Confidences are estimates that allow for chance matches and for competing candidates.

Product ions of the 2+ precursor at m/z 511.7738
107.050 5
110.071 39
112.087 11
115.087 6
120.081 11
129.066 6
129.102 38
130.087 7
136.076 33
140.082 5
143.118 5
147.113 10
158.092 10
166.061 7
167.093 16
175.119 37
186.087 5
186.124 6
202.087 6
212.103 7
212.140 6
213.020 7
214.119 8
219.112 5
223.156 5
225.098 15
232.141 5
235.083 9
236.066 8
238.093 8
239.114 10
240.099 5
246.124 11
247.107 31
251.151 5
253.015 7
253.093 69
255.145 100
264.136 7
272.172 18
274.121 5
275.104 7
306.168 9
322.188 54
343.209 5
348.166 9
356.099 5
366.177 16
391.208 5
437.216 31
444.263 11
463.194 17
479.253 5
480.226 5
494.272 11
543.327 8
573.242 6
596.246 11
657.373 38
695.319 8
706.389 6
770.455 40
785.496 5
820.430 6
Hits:
1) DHLNVTAPR: firm
Elemental formula: C43H71N15O14
Calculated mass: 1021.5305 Da
Precursor mass error: +2.5 ppm
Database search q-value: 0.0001
Source protein: Probable glutamine--tRNA ligase (A0A8R2R210)
Protein positions: 566-574
Residues whose order the peaks leave open: D1-H2
Assignments: 110.071: imm(H) | 112.087: imm(R-17) | 158.092: y1-17 | 175.119: y1 | 214.119: y4-17^2 | 223.156: internal-HL-28 | 225.098: a2 | 235.083: b2-18 | 251.151: internal-HL | 253.093: b2 | 255.145: y2-17 | 272.172: y2 | 343.209: y3 | 348.166: b3-18 | 366.177: b3 | 444.263: y4 | 463.194: b4-17 | 480.226: b4 | 543.327: y5 | 657.373: y6 | 770.455: y7

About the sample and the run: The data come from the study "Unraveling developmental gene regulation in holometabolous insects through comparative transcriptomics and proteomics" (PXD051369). The sample derives from Bombyx mori. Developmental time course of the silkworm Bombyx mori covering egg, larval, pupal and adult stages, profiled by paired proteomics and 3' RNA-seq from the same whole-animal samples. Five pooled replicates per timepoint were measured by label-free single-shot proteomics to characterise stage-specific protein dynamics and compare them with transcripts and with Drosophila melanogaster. Conditions of this sample: material: whole animal; time: egg, freshly laid (white); stage: egg. The protease used was trypsin. Fragmentation was carried out by HCD, with Orbitrap Exploris 480 as the instrument.